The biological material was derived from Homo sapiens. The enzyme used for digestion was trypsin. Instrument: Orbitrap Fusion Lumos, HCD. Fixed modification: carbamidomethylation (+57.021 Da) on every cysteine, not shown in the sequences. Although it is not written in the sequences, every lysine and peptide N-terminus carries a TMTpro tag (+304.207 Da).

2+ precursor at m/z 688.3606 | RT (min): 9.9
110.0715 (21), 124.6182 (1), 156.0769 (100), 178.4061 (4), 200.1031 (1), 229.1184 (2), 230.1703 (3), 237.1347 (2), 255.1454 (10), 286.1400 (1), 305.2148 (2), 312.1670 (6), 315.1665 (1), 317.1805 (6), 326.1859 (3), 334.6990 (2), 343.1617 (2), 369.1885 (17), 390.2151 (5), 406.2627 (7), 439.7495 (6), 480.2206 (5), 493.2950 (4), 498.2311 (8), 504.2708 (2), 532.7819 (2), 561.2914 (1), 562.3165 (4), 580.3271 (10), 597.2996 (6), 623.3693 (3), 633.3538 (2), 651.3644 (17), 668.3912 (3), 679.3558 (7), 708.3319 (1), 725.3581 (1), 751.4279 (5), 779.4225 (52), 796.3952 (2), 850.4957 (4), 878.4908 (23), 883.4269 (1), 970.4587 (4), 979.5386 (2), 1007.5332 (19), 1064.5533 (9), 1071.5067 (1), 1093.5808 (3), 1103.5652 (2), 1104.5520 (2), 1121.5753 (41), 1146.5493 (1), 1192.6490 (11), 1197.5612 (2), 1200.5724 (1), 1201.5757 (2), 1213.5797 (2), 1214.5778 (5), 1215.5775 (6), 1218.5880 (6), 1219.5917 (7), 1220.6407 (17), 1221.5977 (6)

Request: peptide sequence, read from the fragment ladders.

The neutral mass is 1374.707 Da for the 2+ precursor at m/z 688.3606.

y series | from C-terminus | start H2O + H+ (19.018):
y1 156.0769: +137.0591 = H
y2 255.1454: +99.0685 = V
y3 312.1670: +57.0216 = G
y4 369.1885: +57.0215 = G
y5 498.2311: +129.0426 = E
y6 597.2996: +99.0685 = V
y7 725.3581: +128.0585 = Q
y8 796.3952: +71.0371 = A
y9 883.4269: +87.0317 = S
y10 970.4587: +87.0318 = S
Difference between MH+ and the last y ion: 405.26 = T with the terminal +304.21

b-ion series, N-terminus onward, starting at 1.007 (a proton):
b1 406.2627: +405.2554 = T with the terminal +304.21
b2 493.2950: +87.0323 = S
b3 580.3271: +87.0321 = S
b4 651.3644: +71.0373 = A
b5 779.4225: +128.0581 = Q
b6 878.4908: +99.0683 = V
b7 1007.5332: +129.0424 = E
b8 1064.5533: +57.0201 = G
b9 1121.5753: +57.0220 = G
b10 1220.6407: +99.0654 = V
The last b ion falls 137.06 short of MH+ minus water, which corresponds to H

Matched to TSSAQVEGGVH, 1374.706 Da calc.

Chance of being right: 99%
What each peak is: immonium H at 110.0715, y1 at 156.0769, AQ internal at 200.1031, VE internal at 229.1184, y2-H2O at 237.1347, y2 at 255.1454, VEG internal at 286.1400, intact tag at 305.2148, y3 at 312.1670, VEGG internal at 343.1617, y4 at 369.1885, b1 at 406.2627, y5-H2O at 480.2206, b2 at 493.2950, y5 at 498.2311, b3-H2O at 562.3165, b3 at 580.3271, y6 at 597.2996, a4 at 623.3693, b4-H2O at 633.3538, b4 at 651.3644, precursor-H2O++ at 679.3558, y7-NH3 at 708.3319, y7 at 725.3581, a5 at 751.4279, b5 at 779.4225, y8 at 796.3952, a6 at 850.4957, b6 at 878.4908, y9 at 883.4269, y10 at 970.4587, a7 at 979.5386, b7 at 1007.5332, b8 at 1064.5533, a9 at 1093.5808, b9-H2O at 1103.5652, b9-NH3 at 1104.5520, b9 at 1121.5753, a10 at 1192.6490, b10 at 1220.6407